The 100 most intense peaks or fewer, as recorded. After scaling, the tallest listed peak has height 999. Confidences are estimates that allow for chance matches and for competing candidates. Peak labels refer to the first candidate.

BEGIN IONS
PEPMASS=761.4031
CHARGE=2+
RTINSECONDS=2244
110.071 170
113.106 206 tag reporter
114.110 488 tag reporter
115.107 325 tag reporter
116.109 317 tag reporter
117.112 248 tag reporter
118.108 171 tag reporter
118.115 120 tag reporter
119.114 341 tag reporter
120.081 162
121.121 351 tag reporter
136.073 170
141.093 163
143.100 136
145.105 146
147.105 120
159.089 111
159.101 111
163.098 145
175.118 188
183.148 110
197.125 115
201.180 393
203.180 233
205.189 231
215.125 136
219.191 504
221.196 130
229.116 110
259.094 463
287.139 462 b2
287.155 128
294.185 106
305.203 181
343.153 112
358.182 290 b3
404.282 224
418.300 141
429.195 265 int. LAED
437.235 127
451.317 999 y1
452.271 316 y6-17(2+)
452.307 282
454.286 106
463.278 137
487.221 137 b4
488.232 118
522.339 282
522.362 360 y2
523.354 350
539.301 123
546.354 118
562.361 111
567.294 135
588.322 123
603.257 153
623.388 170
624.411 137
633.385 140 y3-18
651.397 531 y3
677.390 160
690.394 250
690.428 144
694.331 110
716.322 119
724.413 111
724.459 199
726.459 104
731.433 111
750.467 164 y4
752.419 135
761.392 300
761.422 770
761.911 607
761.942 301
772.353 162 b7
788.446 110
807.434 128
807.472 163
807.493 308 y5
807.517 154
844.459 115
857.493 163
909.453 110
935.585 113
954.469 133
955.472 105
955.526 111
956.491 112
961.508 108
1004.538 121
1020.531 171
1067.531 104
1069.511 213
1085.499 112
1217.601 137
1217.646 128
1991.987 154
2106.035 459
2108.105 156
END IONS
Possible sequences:
* (ac)-MLAEDLGVEAK(itraq8) (99%)
PTMs: acetylation on the N-terminus and an iTRAQ 8-plex tag on K11
Calculated mass: 1520.8063 Da
Share of listed intensity explained: 32%
Neutral mass: 1520.792 Da
Residues the ladder does not order: M1-L2, D5-L6

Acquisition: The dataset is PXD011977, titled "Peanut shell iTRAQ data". Species: Arachis hypogaea. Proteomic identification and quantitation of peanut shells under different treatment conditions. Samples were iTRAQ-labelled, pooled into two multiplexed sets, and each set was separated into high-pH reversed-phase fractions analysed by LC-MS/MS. Sample conditions: run type: fraction series; material: shell; extract: high-pH reversed-phase peptide fraction; itraq channels: mixed treatment conditions. Protease: trypsin. The measurements were made on TripleTOF 5600.